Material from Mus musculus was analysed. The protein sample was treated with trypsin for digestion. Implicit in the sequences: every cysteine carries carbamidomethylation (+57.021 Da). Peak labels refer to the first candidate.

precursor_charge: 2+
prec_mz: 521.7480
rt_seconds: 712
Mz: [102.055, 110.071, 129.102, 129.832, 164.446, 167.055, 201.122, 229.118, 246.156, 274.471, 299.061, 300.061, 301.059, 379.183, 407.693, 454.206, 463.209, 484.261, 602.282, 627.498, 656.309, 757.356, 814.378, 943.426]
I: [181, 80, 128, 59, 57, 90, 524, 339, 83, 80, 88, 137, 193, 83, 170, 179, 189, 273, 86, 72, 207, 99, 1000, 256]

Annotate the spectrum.
814.378  y8+
201.122  a2+
229.118  b2+
484.261  y4+
943.426  y9+
656.309  y6+
463.209  y9-H2O++
102.055  immonium E
407.693  y8++
757.356  y7+
246.156  y2+
379.183  y7++
110.071  immonium H

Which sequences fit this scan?
VEGTGDTHAR [confident]

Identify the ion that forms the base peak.
The signal at m/z 814.378 is annotated y8+: the last 8 residues (GTGDTHAR), charge 1+.

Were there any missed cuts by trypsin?
Zero missed sites.

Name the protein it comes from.
Synemin (Synm, Q70IV5), residues 452 to 461.

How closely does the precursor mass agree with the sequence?
The m/z should be 521.7492 in theory, so the error is -2.4 ppm.